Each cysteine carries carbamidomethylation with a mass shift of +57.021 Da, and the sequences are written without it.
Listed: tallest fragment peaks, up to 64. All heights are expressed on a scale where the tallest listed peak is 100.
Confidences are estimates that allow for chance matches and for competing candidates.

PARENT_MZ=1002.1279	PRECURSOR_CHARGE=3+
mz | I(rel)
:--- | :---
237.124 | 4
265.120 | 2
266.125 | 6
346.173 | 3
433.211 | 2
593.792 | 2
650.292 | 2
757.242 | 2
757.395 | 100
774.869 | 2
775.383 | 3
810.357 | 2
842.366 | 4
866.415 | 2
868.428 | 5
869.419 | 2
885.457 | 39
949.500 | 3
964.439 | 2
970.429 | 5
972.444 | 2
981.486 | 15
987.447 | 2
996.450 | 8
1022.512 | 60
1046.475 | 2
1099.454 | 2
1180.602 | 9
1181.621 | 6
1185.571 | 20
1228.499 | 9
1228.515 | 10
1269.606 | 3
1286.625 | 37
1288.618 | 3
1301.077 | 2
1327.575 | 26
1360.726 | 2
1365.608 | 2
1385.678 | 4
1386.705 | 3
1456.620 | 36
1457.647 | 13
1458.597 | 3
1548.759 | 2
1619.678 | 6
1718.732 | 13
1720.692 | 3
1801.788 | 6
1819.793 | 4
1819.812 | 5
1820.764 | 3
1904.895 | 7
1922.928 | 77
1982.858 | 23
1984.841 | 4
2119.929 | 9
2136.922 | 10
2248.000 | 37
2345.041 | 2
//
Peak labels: 237.124 a2, 265.120 b2, 266.125 HQ internal, 757.395 y6, 774.869 y12²⁺, 810.357 b12²⁺, 842.366 b6, 868.428 y7-NH3, 885.457 y7, 970.429 b7, 996.450 precursor-NH3³⁺, 1022.512 y8, 1099.454 b8, 1185.571 y9, 1228.515 b9, 1269.606 y10-NH3, 1286.625 y10, 1301.077 b20²⁺, 1327.575 b10, 1385.678 y11, 1456.620 b11, 1548.759 y12, 1619.678 b12, 1718.732 b13, 1801.788 b14-H2O, 1819.793 b14, 1982.858 b15, 2119.929 b16, 2248.000 b17, 2345.041 b18
Leading candidate: TYYREEQEEVEYVTYHQPQQQTR (99%)
Modified residues: none; Elemental formula: C131H190N36O46; Precursor error: -0.5 ppm; Explained intensity: 70%; Species: Danio rerio; Residues the ladder does not order: T1-Y2, Y3-E6, Q21-R23

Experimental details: The sample derives from Danio rerio. Experimental condition: material: regenerating mandible tissue. The proteins had been digested by trypsin. Data acquired on Q Exactive HF. Note that fragments of known charge are reported as if singly charged.